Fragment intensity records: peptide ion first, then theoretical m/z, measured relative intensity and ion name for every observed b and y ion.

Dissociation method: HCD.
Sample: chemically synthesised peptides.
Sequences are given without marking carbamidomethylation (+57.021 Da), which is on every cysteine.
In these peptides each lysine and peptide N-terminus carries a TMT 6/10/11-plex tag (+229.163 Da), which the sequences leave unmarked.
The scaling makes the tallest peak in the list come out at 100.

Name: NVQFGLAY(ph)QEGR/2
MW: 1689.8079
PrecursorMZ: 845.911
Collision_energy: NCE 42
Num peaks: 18
175.119 31 y_1
232.140 48 y_2
344.213 100 b_1
361.183 8 y_3
443.282 39 b_2
489.242 7 y_4
571.340 41 b_3
718.409 10 b_4
732.271 3 y_5
775.430 32 b_5
803.308 7 y_6
888.514 17 b_6
916.392 3 y_7
959.551 11 b_7
973.414 8 y_8
1120.482 8 y_9
1347.609 3 y_11
1516.703 3 b_11

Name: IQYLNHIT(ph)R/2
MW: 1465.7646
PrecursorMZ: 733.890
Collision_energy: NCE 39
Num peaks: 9
175.119 52 y_1
343.254 100 b_1
471.313 53 b_2
499.785 26 b_6++
634.376 71 b_3
747.460 34 b_4
861.503 85 b_5
998.562 25 b_6
1292.660 10 b_8

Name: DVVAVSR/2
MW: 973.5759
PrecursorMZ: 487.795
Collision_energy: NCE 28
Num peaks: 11
175.119 100 y_1
262.151 9 y_2
345.197 48 b_1
432.257 17 y_4
444.266 27 b_2
531.325 25 y_5
543.334 38 b_3
614.371 75 b_4
630.393 55 y_6
713.440 95 b_5
800.472 59 b_6

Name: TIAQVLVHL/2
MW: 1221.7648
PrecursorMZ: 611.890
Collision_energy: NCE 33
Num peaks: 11
269.161 100 y_2
331.218 3 b_1
368.229 14 y_3
444.302 4 b_2
481.313 3 y_4
515.339 5 b_3
546.342 24 b_8++
643.398 22 b_4
742.466 35 b_5
855.550 45 b_6
954.619 43 b_7

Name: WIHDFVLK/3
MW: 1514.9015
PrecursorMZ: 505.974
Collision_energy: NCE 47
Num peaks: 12
333.700 35 b_3++
376.276 53 y_1
391.213 69 b_4++
416.250 100 b_1
464.748 1 b_5++
489.360 53 y_2
529.334 94 b_2
588.428 12 y_3
666.393 3 b_3
735.497 4 y_4
781.419 7 b_4
850.524 2 y_5

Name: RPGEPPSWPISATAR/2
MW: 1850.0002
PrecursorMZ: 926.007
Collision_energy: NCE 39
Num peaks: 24
175.119 95 y_1
246.156 14 y_2
347.204 7 y_3
386.271 67 b_1
418.241 16 y_4
475.766 12 b_7++
505.273 12 y_5
540.346 14 b_3
568.806 16 b_8++
591.817 7 y_11++
617.333 11 b_9++
618.357 5 y_6
669.388 55 b_4
673.875 6 b_10++
715.410 27 y_7
803.433 5 b_13++
901.489 9 y_8
950.526 20 b_7
988.521 9 y_9
1085.574 17 y_10
1136.605 16 b_8
1182.627 100 y_11
1465.743 44 y_14
1676.896 15 b_14

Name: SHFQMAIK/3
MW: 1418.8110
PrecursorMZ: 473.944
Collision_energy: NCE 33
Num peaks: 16
227.634 9 b_2++
245.184 2 y_2++
301.168 11 b_3++
317.202 8 b_1
365.198 100 b_4++
376.276 62 y_1
430.718 19 b_5++
454.261 69 b_2
466.237 6 b_6++
489.360 51 y_2
560.397 51 y_3
601.330 32 b_3
691.437 37 y_4
729.388 9 b_4
819.496 4 y_5
931.466 2 b_6

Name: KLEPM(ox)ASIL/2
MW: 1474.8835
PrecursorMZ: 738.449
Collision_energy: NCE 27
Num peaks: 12
245.186 3 y_2
463.807 2 b_4++
537.325 11 b_5++
572.844 25 b_6++
587.428 4 b_1
616.360 81 b_7++
647.343 12 y_6
672.902 100 b_8++
700.512 2 b_2
829.555 12 b_3
1073.643 1 b_5
1144.680 1 b_6

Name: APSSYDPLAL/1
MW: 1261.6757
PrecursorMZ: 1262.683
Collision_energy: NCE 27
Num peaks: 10
301.207 10 b_1
413.276 4 y_4
485.292 3 b_3
572.324 4 b_4
735.387 7 b_5
850.414 100 b_6
947.467 1 b_7
962.483 18 y_9
1060.551 11 b_8
1131.588 16 b_9